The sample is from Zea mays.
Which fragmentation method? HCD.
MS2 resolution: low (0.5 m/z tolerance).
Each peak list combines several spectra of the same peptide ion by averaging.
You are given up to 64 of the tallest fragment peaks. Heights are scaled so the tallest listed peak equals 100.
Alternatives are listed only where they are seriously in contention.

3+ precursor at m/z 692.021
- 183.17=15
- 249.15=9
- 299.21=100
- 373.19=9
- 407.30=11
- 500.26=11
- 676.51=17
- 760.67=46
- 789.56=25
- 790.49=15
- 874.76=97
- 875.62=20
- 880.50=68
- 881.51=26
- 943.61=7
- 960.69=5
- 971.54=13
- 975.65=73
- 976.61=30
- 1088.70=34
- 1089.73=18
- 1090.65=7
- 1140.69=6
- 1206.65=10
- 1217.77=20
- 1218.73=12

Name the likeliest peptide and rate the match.
1. YYDLSSQEIGELIRYPK (firm, 99%)

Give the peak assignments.
299.21 -> a2, 407.30 -> y3, 676.51 -> y5, 760.67 -> y13^2, 789.56 -> y6, 790.49 -> y6 M+1, 874.76 -> y15^2, 975.65 -> y8, 976.61 -> y8 M+1, 1088.70 -> y9, 1089.73 -> y9 M+1, 1217.77 -> y10, 1218.73 -> y10 M+1

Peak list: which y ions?
y3, y5, y6, y8, y9, y10, y13 and y15.

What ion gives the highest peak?
For m/z 299.21, the assignment is a2: the first 2 residues (YY), charge 1+, minus CO.

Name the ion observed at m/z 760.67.
The m/z 760.67 peak is y13^2, meaning the last 13 residues (SSQEIGELIRYPK), charge 2+.